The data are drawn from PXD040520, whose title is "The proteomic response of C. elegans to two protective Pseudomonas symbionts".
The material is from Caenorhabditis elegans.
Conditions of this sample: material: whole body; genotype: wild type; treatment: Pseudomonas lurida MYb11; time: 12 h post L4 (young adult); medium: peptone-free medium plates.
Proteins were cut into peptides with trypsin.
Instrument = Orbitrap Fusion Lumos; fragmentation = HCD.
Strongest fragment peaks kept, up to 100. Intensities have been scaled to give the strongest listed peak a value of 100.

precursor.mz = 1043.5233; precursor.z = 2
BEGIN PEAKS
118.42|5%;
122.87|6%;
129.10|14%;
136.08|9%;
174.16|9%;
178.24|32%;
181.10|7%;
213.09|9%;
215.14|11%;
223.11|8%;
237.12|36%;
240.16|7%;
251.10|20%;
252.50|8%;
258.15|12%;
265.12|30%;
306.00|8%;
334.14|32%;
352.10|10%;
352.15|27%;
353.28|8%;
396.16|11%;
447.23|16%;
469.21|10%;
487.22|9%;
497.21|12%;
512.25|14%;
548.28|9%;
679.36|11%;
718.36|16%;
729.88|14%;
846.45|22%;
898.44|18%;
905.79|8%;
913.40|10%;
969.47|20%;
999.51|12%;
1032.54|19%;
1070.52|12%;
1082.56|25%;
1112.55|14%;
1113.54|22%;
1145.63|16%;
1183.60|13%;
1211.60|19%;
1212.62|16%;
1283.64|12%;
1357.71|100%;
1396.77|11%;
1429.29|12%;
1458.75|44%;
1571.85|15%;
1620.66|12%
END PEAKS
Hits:
* TYSYLTPDLWKEEALEK	0.99
Modifications: none | Molecular formula: C97H144N20O31 | Share of listed intensity explained: 56% | Bond coverage: 9 of 16 | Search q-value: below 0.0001 | Precursor neutral mass: 2085.032 Da | Stretches of unproven order: T1-Y2, P7-D8, E12-K17
Interpreted peaks: 1357.71 y11; 1458.75 y12; 237.12 a2; 334.14 b3-H2O; 265.12 b2; 352.15 b3; 846.45 y7; 251.10 int(YS); 1032.54 y8; 718.36 y6; 1145.63 y9; 1571.85 y13; 512.25 int(PDLW); 729.88 y12^2; 129.10 y1-H2O; 258.15 y2-H2O; 497.21 b4-H2O; 215.14 int(LT); 679.36 y11^2; 213.09 int(PD); 136.08 immonium Y; 223.11 int(YS-CO)